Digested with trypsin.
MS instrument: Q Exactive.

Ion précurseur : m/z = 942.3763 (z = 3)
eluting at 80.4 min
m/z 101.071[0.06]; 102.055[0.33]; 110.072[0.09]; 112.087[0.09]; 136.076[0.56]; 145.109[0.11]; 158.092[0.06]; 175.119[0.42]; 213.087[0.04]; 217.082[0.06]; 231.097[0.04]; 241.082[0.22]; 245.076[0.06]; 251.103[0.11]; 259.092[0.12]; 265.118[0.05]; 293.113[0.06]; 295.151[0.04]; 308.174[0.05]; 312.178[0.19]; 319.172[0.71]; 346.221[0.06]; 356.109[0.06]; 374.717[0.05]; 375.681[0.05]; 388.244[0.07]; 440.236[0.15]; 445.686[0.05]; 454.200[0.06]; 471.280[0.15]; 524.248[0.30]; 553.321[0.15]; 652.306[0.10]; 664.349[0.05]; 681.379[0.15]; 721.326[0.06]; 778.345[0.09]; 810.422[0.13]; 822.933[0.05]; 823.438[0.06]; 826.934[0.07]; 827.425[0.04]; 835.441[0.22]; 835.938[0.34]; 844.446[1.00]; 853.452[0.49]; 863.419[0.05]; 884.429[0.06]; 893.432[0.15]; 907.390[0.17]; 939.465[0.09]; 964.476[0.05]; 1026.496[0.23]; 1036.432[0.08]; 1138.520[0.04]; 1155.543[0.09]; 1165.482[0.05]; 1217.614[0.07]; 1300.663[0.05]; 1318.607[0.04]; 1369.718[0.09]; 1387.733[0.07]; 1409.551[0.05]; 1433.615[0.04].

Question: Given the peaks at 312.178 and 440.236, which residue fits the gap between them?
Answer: Gap of 128.058 observed, consistent with residue mass 128.059 for glutamine (Q).

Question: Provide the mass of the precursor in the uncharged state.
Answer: With 1.00728 as the proton mass, (m/z − 1.00728) × 3 = 2824.107 Da.

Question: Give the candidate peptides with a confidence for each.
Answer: (+144.10)-YTDQS(+79.97)GEEEEDYESEEQLQHR
Probability correct: 99%

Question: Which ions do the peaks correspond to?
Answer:
imm Q	101.071
imm E	102.055
imm H	110.072
imm R-NH3	112.087
imm Y	136.076
tag ion	145.109
y1-NH3	158.092
y1	175.119
y2-NH3	295.151
b1	308.174
y2	312.178
y3	440.236
b3	524.248
y4	553.321
b4	652.306
y5-NH3	664.349
y5	681.379
b5-H3PO4	721.326
b6-H3PO4	778.345
y6	810.422
b7-H3PO4	907.390
y7	939.465
y8	1026.496
b8-H3PO4	1036.432
y9-NH3	1138.520
y9	1155.543
b9-H3PO4	1165.482
y10	1318.607
b11-H3PO4	1409.551

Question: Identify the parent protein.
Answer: Ubiquinone biosynthesis protein COQ9, mitochondrial (Coq9, Q8K1Z0), residues 77 to 97.